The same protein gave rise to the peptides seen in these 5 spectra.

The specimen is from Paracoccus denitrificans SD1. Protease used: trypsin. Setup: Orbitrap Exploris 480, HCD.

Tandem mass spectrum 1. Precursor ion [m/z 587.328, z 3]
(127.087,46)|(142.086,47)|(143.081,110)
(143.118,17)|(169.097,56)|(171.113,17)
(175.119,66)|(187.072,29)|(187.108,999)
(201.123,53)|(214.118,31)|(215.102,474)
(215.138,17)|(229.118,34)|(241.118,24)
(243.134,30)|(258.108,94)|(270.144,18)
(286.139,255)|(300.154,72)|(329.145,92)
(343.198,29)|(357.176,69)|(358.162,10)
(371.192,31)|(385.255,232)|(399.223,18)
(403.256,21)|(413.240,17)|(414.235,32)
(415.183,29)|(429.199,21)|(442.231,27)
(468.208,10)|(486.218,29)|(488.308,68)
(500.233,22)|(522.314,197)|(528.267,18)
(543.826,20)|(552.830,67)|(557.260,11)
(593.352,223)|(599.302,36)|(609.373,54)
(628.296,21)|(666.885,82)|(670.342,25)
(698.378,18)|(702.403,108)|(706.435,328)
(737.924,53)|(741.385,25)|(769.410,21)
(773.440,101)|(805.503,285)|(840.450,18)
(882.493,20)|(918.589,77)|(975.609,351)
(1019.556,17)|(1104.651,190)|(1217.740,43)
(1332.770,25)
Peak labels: {"187.11": "a(2)", "215.10": "b(2)", "975.61": "y(9)", "706.44": "y(6)", "805.50": "y(7)", "286.14": "b(3)", "385.26": "y(3)", "593.35": "y(5)", "522.31": "y(4)", "1104.65": "y(10)", "143.08": "internal AA", "702.40": "y(13)++", "773.44": "y(15)++", "258.11": "internal AAD", "329.15": "internal AAAD", "666.89": "y(12)++", "918.59": "y(8)", "300.15": "internal ADL", "357.18": "b(4)", "488.31": "y(9)++", "552.83": "y(10)++", "175.12": "y(1)", "609.37": "y(11)++", "737.92": "y(14)++", "201.12": "internal DL-CO", "1217.74": "y(11)", "229.12": "internal DL", "371.19": "internal AADL", "214.12": "internal AAA", "243.13": "internal LE", "415.18": "internal DLEG", "187.07": "internal AD", "1332.77": "y(12)", "403.26": "y(7)++", "429.20": "internal ADLE", "543.83": "y(10)-H2O++", "399.22": "internal EGLV", "143.12": "internal VA-CO", "215.14": "internal LE-CO", "171.11": "internal VA", "413.24": "internal LEGL", "358.16": "internal DLE"}
Possible sequences:
#1 DVAAADLEGLVLAHPLR 99%

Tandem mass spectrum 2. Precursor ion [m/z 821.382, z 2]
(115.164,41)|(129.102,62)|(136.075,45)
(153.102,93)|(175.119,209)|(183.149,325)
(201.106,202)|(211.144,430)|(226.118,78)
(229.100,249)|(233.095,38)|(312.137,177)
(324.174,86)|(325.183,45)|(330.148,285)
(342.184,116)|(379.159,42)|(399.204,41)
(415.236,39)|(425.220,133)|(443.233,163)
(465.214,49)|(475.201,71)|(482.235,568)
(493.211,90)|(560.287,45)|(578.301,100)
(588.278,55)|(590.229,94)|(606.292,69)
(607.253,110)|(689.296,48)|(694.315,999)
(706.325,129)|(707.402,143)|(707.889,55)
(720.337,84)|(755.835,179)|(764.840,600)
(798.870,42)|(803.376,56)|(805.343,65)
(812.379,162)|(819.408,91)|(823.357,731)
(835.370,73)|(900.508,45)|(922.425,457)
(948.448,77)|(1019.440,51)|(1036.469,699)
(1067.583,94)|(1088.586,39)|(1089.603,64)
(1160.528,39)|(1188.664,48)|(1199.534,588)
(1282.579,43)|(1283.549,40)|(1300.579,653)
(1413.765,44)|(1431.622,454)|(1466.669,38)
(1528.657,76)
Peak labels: {"694.32": "y(6)", "823.36": "y(7)", "1036.47": "y(9)", "1300.58": "y(11)", "764.84": "y(13)++", "1199.53": "y(10)", "482.24": "y(4)", "922.43": "y(8)", "1431.62": "y(12)", "211.14": "b(2)", "183.15": "a(2)", "330.15": "internal PMT", "229.10": "internal PM", "175.12": "y(1)", "201.11": "internal PM-CO", "755.84": "y(13)-H2O++", "312.14": "internal PMT-H2O", "443.23": "b(4)", "812.38": "precursor-H2O++", "706.33": "internal PMTYNV", "342.18": "b(3)", "607.25": "internal PMTYN", "578.30": "a(5)", "819.41": "b(7)", "493.21": "internal PMTY", "324.17": "b(3)-H2O", "720.34": "b(6)", "948.45": "b(8)", "606.29": "b(5)", "805.34": "y(7)-H2O", "588.28": "b(5)-H2O", "1019.44": "y(9)-NH3", "136.08": "Y immonium", "1282.58": "y(11)-H2O", "379.16": "internal TYN", "1283.55": "y(11)-NH3", "415.24": "a(4)", "1160.53": "b(10)", "233.10": "internal MT"}
Possible sequences:
#1 LPMTYNVEPDGSYR 99%

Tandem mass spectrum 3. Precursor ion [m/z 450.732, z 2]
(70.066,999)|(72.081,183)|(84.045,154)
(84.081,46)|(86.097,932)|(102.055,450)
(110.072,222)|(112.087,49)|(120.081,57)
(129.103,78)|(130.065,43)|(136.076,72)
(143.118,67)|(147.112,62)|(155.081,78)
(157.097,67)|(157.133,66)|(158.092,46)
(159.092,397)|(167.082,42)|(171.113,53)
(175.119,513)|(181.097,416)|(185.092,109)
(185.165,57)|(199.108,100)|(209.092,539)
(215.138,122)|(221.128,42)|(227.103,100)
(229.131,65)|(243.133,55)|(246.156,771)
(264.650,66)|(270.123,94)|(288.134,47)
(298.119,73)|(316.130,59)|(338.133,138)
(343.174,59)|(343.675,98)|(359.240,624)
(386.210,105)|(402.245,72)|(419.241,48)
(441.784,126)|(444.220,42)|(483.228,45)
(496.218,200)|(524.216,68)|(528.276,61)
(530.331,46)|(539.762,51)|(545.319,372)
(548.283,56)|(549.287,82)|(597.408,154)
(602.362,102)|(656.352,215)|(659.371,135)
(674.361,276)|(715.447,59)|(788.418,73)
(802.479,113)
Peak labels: {"70.07": "P immonium", "86.10": "L/I immonium", "246.16": "y(2)", "359.24": "y(3)", "209.09": "b(2)-H2O", "175.12": "y(1)", "102.06": "a(1)", "159.09": "W immonium", "545.32": "y(4)", "674.36": "y(5)", "656.35": "y(5)-H2O", "84.05": "E-H2O immonium", "338.13": "b(3)-H2O", "386.21": "y(6)++", "227.10": "b(2)", "199.11": "a(2)", "298.12": "internal EW-H2O", "524.22": "b(4)-H2O", "264.65": "y(4)-NH3++", "229.13": "y(2)-NH3", "316.13": "internal EW", "112.09": "R-NH3 immonium", "288.13": "internal EW-CO", "158.09": "y(1)-NH3"}
Possible sequences:
#1 EPEWLAR 99%

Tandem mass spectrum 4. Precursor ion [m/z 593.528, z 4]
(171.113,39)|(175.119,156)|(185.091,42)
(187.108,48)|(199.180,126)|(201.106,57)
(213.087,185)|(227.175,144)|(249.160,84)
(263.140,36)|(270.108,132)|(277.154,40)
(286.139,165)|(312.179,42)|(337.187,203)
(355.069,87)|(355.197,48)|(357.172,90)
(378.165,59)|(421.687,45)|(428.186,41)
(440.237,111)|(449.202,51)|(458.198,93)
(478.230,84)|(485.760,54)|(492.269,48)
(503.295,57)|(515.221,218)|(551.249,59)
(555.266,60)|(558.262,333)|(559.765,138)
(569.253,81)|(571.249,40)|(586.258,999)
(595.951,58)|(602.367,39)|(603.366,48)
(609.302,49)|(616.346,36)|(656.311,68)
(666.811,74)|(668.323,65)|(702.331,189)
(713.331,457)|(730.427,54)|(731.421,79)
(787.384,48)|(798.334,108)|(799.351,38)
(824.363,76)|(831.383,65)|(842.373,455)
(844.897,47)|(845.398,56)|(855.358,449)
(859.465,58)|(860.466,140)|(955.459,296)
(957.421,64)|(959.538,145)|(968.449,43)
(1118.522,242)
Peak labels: {"586.26": "b(6)", "713.33": "y(6)", "842.37": "y(7)", "855.36": "b(9)", "558.26": "a(6)", "955.46": "y(8)", "1118.52": "y(9)", "515.22": "b(5)", "702.33": "y(12)++", "213.09": "internal PD", "286.14": "internal DGI", "175.12": "y(1)", "559.77": "y(9)++", "270.11": "internal PDG", "440.24": "y(3)", "798.33": "b(8)", "458.20": "b(4)", "357.17": "y(6)++", "478.23": "y(8)++", "249.16": "internal YL-CO", "569.25": "internal PDGIAD", "824.36": "y(7)-H2O", "666.81": "y(11)++", "656.31": "y(5)", "957.42": "b(19)-H2O++", "555.27": "y(4)", "551.25": "y(9)-NH3++", "378.17": "internal DVY", "595.95": "y(16)+++", "845.40": "y(15)++ isotope", "449.20": "internal ADVY", "609.30": "y(10)++", "787.38": "y(14)++", "844.90": "y(15)++", "421.69": "y(7)++", "968.45": "b(10)", "185.09": "internal PD-CO", "312.18": "y(2)", "428.19": "b(9)++", "277.15": "internal YL", "171.11": "internal GI", "263.14": "internal VY"}
Possible sequences:
#1 DRADGAPDGIADVYLEGTDQHR 99%

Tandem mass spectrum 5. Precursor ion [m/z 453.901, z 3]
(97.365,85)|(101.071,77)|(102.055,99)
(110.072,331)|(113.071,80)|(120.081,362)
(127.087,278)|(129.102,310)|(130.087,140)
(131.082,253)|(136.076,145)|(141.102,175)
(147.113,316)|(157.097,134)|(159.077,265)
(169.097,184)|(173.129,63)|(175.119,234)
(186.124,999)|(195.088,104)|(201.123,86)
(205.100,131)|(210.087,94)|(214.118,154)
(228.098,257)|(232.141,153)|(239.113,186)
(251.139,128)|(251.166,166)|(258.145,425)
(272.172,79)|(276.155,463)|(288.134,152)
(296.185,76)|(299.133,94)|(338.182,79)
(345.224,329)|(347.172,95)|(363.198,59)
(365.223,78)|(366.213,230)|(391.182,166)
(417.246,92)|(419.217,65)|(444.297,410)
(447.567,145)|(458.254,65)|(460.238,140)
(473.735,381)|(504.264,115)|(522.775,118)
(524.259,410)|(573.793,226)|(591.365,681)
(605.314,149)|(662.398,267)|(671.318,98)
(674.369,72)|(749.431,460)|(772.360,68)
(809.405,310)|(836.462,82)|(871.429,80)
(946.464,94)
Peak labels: {"186.12": "a(2)", "276.16": "y(2)", "258.15": "y(2)-H2O", "524.26": "y(9)++", "473.74": "y(8)++", "120.08": "F immonium", "110.07": "H immonium", "147.11": "y(1)", "129.10": "y(1)-H2O", "809.41": "y(7)", "573.79": "y(10)++", "391.18": "y(3)", "214.12": "b(2)", "605.31": "y(5)", "130.09": "y(1)-NH3", "504.26": "y(4)", "102.06": "E immonium", "946.46": "y(8)", "338.18": "internal VTH"}
Possible sequences:
#1 NVVTHGFTLDEK 99%

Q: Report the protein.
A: Isoleucine--tRNA ligase (ileS, A1B835).

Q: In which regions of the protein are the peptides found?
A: EPEWLAR (46-52), DVAAADLEGLVLAHPLR (323-339), LPMTYNVEPDGSYR (388-401), DRADGAPDGIADVYLEGTDQHR (608-629), NVVTHGFTLDEK (650-661).

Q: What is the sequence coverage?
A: Coverage = 72/987 residues = 7%.